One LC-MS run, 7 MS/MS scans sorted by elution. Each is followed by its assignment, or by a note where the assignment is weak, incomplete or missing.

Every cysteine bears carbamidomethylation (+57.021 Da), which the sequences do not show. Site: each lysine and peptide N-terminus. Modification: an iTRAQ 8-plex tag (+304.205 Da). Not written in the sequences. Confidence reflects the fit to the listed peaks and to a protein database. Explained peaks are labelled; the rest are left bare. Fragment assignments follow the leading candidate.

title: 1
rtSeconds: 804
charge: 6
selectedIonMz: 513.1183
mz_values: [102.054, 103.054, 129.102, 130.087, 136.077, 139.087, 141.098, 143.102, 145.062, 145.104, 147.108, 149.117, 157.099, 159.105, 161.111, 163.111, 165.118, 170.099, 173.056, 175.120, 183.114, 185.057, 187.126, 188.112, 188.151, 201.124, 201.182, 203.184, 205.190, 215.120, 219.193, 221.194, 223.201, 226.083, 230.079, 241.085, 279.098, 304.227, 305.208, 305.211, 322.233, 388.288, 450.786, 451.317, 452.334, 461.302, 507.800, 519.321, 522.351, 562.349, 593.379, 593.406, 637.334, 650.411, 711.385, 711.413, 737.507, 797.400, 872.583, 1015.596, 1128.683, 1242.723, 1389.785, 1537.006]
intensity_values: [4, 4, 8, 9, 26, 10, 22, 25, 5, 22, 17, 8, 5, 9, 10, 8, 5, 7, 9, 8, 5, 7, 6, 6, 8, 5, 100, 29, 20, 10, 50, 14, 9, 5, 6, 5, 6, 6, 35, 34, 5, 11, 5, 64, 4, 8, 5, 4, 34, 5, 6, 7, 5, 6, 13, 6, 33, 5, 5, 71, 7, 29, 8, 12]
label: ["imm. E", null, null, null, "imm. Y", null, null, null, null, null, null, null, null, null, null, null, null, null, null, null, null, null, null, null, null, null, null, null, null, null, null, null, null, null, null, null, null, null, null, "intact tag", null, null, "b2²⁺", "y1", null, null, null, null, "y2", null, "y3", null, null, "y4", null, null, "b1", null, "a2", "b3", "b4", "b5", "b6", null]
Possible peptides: {"KYDLNFKEEN(+0.98)NN(+0.98)GAAK": 0.40, "KYDLNFKEENN(+0.98)N(+0.98)GAAK": 0.25, "KYDLNFKEENNN(+0.98)GAAK picked at isotope +1": 0.15, "KYDLNFKEEN(+0.98)N(+0.98)NGAAK": 0.10}
Observed mass: 3072.666 Da

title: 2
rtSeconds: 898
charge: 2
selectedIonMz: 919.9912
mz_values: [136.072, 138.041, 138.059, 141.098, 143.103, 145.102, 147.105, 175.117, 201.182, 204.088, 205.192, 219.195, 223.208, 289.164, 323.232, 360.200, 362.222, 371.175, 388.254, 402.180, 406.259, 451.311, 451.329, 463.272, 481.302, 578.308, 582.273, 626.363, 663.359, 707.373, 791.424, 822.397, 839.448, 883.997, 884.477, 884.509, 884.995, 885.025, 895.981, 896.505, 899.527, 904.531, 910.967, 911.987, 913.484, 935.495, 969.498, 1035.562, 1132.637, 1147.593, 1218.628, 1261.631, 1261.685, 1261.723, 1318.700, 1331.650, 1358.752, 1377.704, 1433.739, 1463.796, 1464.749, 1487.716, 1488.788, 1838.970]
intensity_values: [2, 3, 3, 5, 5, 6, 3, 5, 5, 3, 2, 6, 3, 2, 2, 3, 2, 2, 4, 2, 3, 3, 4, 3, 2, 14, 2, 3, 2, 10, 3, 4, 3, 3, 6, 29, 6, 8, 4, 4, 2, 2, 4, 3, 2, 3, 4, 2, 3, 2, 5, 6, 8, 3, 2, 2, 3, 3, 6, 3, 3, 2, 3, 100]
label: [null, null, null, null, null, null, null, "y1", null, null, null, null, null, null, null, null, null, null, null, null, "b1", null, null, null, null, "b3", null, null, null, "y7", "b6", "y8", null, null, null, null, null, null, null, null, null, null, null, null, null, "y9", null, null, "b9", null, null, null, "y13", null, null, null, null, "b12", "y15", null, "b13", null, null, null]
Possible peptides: {"TGN(+0.98)GGVIIDSGTSVTR": 0.98}
Monoisotopic mass: 1837.9688 Da; Precursor error: -0.5 ppm; Explained intensity: 18%; Observed mass: 1837.968 Da

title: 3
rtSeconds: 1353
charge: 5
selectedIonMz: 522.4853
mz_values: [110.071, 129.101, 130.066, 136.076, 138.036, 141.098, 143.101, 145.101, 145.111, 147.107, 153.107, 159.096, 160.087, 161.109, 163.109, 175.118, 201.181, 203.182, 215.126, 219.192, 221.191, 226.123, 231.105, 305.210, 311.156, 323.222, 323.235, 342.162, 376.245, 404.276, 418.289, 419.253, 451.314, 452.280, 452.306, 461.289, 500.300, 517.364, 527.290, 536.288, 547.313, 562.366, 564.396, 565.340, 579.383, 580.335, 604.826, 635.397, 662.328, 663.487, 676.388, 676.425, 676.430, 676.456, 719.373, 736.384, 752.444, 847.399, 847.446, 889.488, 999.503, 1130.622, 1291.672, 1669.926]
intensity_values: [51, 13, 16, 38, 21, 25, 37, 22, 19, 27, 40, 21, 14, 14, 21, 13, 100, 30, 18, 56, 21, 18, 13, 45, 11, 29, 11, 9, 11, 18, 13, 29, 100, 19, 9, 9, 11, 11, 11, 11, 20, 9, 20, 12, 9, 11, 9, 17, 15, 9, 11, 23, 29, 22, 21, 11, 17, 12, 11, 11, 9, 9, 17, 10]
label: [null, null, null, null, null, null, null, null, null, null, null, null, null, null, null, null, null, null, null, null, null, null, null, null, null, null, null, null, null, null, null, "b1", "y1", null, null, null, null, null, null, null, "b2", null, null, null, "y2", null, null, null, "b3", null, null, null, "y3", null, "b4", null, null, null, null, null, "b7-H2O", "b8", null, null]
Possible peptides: {"NQN(+0.98)GQLGLGTTEDSLVPQK": 0.75}
Observed mass: 2607.390 Da

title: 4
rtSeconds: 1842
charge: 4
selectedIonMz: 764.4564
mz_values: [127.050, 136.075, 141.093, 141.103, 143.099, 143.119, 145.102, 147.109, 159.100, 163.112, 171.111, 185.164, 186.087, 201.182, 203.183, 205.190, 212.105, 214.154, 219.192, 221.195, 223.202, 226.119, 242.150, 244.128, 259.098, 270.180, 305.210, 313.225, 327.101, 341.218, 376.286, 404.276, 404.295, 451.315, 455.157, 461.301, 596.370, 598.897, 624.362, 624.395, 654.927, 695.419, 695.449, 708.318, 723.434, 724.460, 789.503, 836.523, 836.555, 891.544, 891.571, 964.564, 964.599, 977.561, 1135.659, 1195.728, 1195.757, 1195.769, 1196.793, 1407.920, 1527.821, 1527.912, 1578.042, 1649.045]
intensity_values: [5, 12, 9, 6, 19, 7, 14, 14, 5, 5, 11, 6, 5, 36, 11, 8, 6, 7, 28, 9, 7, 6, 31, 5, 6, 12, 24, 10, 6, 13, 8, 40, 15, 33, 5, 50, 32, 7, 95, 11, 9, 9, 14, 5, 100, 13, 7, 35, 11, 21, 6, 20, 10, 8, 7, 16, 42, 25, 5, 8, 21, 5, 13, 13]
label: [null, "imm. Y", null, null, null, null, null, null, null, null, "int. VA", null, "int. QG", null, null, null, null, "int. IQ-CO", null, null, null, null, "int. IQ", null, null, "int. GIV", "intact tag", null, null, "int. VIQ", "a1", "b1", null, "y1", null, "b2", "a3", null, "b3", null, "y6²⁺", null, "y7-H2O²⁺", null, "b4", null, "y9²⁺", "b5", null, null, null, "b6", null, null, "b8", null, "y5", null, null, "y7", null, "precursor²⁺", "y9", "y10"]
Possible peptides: {"VGYVIQGNN(+0.98)GVAGIVLPNTKK": 0.75, "VGYVIQGN(+0.98)NGVAGIVLPNTKK": 0.10, "VGYVIQGNNGVAGIVLPNTKK picked at isotope +1": 0.05}
A deamidated peptide is hard to tell from a heavier isotope of the unmodified one.
Source protein: Cupin type-1 domain-containing protein (Ahy_A03g010686, A0A445DN63); Species: Arachis hypogaea; Observed mass: 3053.796 Da

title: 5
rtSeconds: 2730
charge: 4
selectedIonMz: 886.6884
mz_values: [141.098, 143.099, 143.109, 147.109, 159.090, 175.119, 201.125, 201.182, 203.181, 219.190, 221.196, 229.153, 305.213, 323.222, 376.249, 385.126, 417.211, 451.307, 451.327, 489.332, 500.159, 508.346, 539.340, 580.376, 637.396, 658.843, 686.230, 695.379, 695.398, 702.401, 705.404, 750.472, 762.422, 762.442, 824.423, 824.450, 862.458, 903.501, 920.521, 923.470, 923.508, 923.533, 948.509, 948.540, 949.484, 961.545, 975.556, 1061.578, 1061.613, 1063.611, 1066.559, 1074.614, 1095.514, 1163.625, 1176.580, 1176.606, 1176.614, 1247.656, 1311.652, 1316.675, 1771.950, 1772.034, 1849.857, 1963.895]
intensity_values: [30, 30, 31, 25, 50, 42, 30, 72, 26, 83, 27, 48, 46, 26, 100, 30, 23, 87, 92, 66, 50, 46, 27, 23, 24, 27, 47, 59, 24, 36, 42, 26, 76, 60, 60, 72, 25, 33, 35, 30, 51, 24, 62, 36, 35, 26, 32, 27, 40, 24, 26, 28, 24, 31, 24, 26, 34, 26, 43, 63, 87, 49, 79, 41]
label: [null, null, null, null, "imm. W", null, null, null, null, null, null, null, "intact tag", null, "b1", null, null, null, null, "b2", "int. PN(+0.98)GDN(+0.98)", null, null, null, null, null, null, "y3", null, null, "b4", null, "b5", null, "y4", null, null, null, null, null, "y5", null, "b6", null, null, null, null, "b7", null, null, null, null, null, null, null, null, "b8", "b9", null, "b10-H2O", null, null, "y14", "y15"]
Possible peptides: {"AISEGWLDASFVNPN(+0.98)GDN(+0.98)GEIQVEDEK": 0.35, "AISEGWLDASFVNPNGDN(+0.98)GEIQVEDEK picked at isotope +1": 0.20, "AISEGWLDASFVNPN(+0.98)GDNGEIQVEDEK picked at isotope +1": 0.20, "AISEGWLDASFVN(+0.98)PN(+0.98)GDNGEIQVEDEK": 0.05}
Observed mass: 3542.724 Da

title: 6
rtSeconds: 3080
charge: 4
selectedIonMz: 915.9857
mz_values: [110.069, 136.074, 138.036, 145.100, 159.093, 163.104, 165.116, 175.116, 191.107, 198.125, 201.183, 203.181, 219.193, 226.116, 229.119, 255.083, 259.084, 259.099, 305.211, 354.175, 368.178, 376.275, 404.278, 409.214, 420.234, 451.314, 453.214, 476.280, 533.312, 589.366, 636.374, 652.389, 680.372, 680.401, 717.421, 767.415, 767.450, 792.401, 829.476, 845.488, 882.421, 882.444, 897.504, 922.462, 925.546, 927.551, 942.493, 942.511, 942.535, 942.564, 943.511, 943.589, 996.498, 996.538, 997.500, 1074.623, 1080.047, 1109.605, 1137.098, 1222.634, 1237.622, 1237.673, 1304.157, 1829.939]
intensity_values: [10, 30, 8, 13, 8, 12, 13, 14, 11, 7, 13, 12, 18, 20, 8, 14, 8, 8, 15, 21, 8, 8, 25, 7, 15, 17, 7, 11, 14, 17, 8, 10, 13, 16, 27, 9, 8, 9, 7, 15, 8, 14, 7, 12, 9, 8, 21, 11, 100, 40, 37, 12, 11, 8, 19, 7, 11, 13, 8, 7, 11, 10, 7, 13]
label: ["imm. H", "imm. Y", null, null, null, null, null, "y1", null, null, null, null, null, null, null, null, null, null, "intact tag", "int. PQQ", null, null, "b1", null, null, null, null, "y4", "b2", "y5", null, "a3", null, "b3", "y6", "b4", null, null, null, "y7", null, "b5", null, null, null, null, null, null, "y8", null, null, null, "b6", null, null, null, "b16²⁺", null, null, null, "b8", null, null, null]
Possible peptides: {"VEFSN(+0.98)NLQILDLSHN(+0.98)QIYGNIPQQLTTVR": 0.50, "VEFSN(+0.98)NLQILDLSHNQ(+0.98)IYGNIPQQLTTVR": 0.15, "VEFSN(+0.98)NLQILDLSHNQIYGNIPQQLTTVR picked at isotope +1": 0.15, "VEFSN(+0.98)NLQILDLSHNQIYGN(+0.98)IPQQLTTVR": 0.05}
Source protein: Leucine-rich repeat-containing N-terminal plant-type domain-containing protein (Ahy_A03g010481, A0A445DME8); Species: Arachis hypogaea; Observed mass: 3659.914 Da

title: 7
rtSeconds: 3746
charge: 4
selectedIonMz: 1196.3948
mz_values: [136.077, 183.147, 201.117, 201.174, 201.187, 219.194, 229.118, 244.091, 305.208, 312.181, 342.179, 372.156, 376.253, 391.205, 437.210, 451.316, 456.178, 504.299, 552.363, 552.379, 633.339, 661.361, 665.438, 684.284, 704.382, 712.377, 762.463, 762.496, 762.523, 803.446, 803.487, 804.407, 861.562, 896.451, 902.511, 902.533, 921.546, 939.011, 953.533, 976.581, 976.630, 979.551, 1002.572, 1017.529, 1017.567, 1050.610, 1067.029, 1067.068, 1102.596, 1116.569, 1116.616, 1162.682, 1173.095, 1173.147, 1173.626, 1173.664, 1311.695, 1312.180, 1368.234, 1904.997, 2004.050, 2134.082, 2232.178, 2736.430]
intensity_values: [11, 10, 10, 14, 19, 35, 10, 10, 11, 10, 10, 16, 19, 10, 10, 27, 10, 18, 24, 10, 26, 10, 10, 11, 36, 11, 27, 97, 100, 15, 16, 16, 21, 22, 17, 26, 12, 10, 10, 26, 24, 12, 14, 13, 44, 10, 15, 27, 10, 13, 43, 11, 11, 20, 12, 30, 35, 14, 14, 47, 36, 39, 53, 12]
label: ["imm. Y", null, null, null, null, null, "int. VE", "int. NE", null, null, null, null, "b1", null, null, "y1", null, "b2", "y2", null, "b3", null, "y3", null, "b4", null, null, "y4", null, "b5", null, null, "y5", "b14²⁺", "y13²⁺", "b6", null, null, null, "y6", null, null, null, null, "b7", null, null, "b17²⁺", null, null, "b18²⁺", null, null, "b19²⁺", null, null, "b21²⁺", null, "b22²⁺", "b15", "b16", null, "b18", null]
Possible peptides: {"AQEAVVN(+0.98)GRPFSETLVEVLYNINEQLQTEDIDVPLTK picked at isotope +1": 0.75, "AQEAVVN(+0.98)GRPFSETLVEVLYNIN(+0.98)EQLQTEDIDVPLTK": 0.05}
A deamidated peptide is hard to tell from a heavier isotope of the unmodified one.
Observed mass: 4781.550 Da (M+1 peak)

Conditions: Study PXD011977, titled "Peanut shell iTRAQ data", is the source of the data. In terms of species, the sample is from Arachis hypogaea. Conditions of this sample: run type: fraction series; material: shell; extract: high-pH reversed-phase peptide fraction; itraq channels: mixed treatment conditions. The enzyme used for digestion was trypsin. Acquisition was done on TripleTOF 5600.